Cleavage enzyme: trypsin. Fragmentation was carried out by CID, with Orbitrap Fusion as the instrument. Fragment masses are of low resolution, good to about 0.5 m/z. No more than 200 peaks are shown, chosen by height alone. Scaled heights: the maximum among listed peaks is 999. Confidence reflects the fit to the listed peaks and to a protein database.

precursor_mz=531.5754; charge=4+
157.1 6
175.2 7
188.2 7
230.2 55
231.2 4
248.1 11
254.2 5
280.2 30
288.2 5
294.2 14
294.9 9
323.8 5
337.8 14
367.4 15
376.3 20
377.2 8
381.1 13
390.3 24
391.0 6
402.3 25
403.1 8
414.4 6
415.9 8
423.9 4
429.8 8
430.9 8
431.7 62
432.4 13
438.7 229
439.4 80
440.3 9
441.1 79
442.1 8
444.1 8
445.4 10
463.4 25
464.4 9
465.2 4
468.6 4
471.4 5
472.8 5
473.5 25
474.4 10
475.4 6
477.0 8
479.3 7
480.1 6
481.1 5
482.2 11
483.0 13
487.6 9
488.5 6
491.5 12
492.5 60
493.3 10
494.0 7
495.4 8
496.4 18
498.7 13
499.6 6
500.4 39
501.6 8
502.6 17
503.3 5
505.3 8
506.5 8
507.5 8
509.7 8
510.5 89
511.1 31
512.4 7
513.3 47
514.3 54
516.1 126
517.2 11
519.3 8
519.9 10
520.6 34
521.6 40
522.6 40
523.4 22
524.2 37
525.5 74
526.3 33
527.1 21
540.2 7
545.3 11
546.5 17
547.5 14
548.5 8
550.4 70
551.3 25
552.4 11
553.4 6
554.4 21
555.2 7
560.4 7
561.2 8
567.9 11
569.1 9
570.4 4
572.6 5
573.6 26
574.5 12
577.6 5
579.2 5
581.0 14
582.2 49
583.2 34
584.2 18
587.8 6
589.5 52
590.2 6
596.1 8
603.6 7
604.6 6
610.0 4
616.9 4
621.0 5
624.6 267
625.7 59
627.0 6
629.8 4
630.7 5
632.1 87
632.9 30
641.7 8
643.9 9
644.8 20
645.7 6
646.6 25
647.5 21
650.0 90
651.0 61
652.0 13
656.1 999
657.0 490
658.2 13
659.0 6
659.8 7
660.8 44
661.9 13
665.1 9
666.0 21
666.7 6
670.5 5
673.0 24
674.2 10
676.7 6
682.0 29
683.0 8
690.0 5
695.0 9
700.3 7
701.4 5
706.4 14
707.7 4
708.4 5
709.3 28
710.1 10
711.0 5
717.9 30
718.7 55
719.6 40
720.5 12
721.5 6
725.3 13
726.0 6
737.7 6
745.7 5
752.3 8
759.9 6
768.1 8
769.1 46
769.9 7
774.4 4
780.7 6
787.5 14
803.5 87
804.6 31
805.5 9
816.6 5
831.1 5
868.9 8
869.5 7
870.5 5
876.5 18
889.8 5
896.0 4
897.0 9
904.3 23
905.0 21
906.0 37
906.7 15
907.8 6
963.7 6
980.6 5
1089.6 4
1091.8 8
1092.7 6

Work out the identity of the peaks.
624.6  y8++
438.7  b4++
803.5  y6
550.4  y3
769.1  y11++
804.6  y6 isotope
682.0  y9++
402.3  y6++
463.4  y2
551.3  y3 isotope
464.4  y2 isotope

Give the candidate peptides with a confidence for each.
(+229.16)-K(+229.16)SSDSK(+229.16)PGVSSK(+229.16)
Estimated probability: 99%

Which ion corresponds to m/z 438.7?
At m/z 438.7 the ion is b4++, which denotes the first 4 residues (KSSD), charge 2+.

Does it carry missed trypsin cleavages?
1 skipped, after K1.

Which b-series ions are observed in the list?
b4.